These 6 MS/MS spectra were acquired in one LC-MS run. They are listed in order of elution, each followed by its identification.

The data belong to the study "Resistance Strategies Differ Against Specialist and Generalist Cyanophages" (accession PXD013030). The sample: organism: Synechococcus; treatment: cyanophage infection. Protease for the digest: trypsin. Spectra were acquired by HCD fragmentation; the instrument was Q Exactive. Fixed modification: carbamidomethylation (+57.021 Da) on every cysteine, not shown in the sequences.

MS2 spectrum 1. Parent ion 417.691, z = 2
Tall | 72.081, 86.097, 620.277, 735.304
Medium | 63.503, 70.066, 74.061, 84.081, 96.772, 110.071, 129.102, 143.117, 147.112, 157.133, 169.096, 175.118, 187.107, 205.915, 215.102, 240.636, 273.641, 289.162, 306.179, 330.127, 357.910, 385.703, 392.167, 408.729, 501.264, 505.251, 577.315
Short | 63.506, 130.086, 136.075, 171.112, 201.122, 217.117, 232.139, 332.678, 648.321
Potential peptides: {"VDDLCGR": "99%"}
Mods: only the fixed ones
Monoisotopic mass: 833.3702 Da
Bonds covered: 6 of 6
Measured neutral mass: 833.367 Da
Ion assignments:
72.081 → imm(V)
86.097 → imm(L/I)
175.118 → y1+
187.107 → a2+
215.102 → b2+
232.139 → y2+
330.127 → b3+
392.167 → y3+
505.251 → y4+
620.277 → y5+
735.304 → y6+

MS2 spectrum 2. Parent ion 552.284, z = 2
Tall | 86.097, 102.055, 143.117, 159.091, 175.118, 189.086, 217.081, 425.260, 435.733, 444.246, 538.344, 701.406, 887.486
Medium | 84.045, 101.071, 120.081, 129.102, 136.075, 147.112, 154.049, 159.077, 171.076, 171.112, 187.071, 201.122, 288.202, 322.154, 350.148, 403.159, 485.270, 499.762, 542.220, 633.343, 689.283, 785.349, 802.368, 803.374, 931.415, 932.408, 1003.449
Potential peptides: {"SEWYLHLR": "99%"}
Mods: none
Monoisotopic mass: 1102.5560 Da
Bonds covered: 6 of 7
Measured neutral mass: 1102.553 Da
Ion assignments:
84.045 → imm(E-H2O)
86.097 → imm(L/I)
102.055 → imm(E)
136.075 → imm(Y)
159.091 → imm(W)
175.118 → y1+
189.086 → a2+
217.081 → b2+
288.202 → y2+
322.154 → internal WY-CO
350.148 → internal WY
403.159 → b3+
425.260 → y3+
435.733 → y6-NH3++
444.246 → y6++
499.762 → y7-H2O++
538.344 → y4+
701.406 → y5+
887.486 → y6+

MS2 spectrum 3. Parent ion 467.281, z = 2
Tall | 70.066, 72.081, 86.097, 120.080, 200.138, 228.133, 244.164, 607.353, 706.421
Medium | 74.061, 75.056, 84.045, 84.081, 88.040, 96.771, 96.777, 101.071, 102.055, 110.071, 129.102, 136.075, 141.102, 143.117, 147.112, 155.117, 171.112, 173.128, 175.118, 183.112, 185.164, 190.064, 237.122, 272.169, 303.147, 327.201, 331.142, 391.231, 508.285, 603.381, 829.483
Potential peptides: {"NLVVSVFR": "95%"}
Mods: none
Monoisotopic mass: 932.5444 Da
Bonds covered: 4 of 7
Measured neutral mass: 932.547 Da
Ion assignments:
72.081 → imm(V)
86.097 → imm(L/I)
120.080 → imm(F)
175.118 → y1+
200.138 → a2+
228.133 → b2+
327.201 → b3+
508.285 → y4+
607.353 → y5+
706.421 → y6+

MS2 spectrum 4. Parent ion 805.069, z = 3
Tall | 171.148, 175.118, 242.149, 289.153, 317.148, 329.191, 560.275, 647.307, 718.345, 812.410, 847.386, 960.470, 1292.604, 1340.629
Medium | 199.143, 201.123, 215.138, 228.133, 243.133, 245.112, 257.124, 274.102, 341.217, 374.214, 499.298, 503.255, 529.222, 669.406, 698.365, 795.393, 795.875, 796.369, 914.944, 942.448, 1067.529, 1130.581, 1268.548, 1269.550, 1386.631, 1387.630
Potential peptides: {"IQLDVENPSASEGILEASGEAQR": "99%"}
Mods: none
Monoisotopic mass: 2412.1769 Da
Bonds covered: 14 of 22
Measured neutral mass: 2412.185 Da
Ion assignments:
175.118 → y1+
215.138 → internal LE-CO
242.149 → b2+
243.133 → internal LE
274.102 → internal SEG
374.214 → y3+
503.255 → y4+
529.222 → internal PSASEG
560.275 → y5+
647.307 → y6+
698.365 → b6+
718.345 → y7+
812.410 → b7+
847.386 → y8+
960.470 → y9+
1067.529 → b10+
1130.581 → y11+
1340.629 → b13+

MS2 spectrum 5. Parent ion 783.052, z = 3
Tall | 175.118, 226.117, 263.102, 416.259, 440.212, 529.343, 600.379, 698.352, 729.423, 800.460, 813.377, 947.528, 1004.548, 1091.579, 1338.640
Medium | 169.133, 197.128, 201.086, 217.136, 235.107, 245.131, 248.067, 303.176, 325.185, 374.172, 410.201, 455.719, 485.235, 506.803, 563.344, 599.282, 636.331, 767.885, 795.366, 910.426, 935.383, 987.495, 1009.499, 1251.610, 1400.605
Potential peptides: {"LMEPQVDPVSCSGFAEAIIQR": "99%"}
Mods: only the fixed ones
Monoisotopic mass: 2346.1348 Da
Bonds covered: 18 of 20
Measured neutral mass: 2346.134 Da
Ion assignments:
169.133 → internal PV-CO
175.118 → y1+
197.128 → internal PV
201.086 → internal AE
217.136 → a2+
226.117 → internal PQ
245.131 → b2+
248.067 → internal SC
303.176 → y2+
325.185 → internal PQV
374.172 → b3+
416.259 → y3+
440.212 → internal PQVD
529.343 → y4+
599.282 → b5+
600.379 → y5+
636.331 → internal PQVDPV
698.352 → b6+
729.423 → y6+
767.885 → y14++
795.366 → b7-H2O+
800.460 → y7+
813.377 → b7+
910.426 → b8+
947.528 → y8+
987.495 → y18++
1004.548 → y9+
1009.499 → b9+
1091.579 → y10+
1251.610 → y11+
1338.640 → y12+
1400.605 → b13+

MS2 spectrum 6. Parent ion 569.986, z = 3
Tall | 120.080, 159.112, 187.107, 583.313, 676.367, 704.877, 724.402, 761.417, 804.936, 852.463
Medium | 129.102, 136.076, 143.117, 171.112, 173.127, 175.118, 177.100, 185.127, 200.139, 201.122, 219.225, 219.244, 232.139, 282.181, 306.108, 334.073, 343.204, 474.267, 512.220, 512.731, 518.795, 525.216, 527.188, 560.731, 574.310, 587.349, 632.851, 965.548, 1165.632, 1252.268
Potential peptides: {"VSLGSVEALQHLLEGR": "99%"}
Mods: none
Monoisotopic mass: 1706.9315 Da
Bonds covered: 14 of 15
Measured neutral mass: 1706.936 Da
Ion assignments:
143.117 → internal LG-CO
159.112 → a2+
171.112 → internal LG
173.127 → internal SL-CO
175.118 → y1+
185.127 → internal AL
187.107 → b2+
201.122 → internal SL
232.139 → y2+
282.181 → b3-H2O+
474.267 → y4+
518.795 → y9++
574.310 → y10-H2O++
583.313 → y10++
587.349 → y5+
632.851 → y11++
676.367 → y12++
704.877 → y13++
724.402 → y6+
761.417 → y14++
804.936 → y15++
852.463 → y7+
965.548 → y8+
1165.632 → y10+